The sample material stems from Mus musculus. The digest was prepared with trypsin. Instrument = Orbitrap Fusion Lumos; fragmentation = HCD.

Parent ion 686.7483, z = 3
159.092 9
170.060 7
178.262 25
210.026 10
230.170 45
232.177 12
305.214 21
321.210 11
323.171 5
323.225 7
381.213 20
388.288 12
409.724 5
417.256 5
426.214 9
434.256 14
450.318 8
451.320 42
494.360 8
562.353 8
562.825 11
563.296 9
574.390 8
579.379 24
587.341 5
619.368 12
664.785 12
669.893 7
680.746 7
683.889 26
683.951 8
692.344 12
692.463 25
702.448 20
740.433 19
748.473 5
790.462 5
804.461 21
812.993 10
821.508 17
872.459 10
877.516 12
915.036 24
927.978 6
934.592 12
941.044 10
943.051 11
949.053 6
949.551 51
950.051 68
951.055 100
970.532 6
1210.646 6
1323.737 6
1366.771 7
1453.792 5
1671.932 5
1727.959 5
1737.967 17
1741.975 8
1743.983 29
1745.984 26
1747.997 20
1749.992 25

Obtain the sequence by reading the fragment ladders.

The precursor's neutral mass is 2057.223 Da, given m/z 686.7483 and charge 3+.

Stepping through the y ions from the C-terminus, beginning from water plus a proton (19.018):
y1 451.320: +432.302 = K(+304.21)
y2 579.379: +128.059 = Q
y3 692.463: +113.084 = L/I
y4 821.508: +129.045 = E
y5 934.592: +113.084 = L/I
Step from the last y ion to MH+: 1123.64 = an open gap

With a proton (1.007) as the starting point, the b ladder from the N-terminus reads:
b1 434.256: +433.249 = E with the terminal +304.21
b2 563.296: +129.040 = E
b3 692.344: +129.048 = E
b? 1366.771: +674.427 = an open gap
The last b ion falls 673.45 short of MH+ minus water, which corresponds to an open gap

b 692.344 plus y 934.592 differs from the neutral mass plus two protons by 432.30 = K(+304.21)

We match the spectrum to [+304.2071]-EEEK[+304.2071]LELQK[+304.2071], calculated mass 2057.219 Da. The ladders do not distinguish L from I.

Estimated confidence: 0.99
Peak annotations: 451.32 y(1), 579.38 y(2), 692.46 y(3), 821.51 y(4), 934.59 y(5), 683.95 y(6)²⁺, 748.47 y(7)²⁺, 812.99 y(8)²⁺, 434.26 b(1), 563.30 b(2), 692.34 b(3), 562.83 b(4)²⁺, 619.37 b(5)²⁺, 1366.77 b(6), 683.89 b(6)²⁺, 740.43 b(7)²⁺, 804.46 b(8)²⁺, 562.35 y(2)-NH3, 680.75 parent-H2O³⁺, 305.21 cleaved tag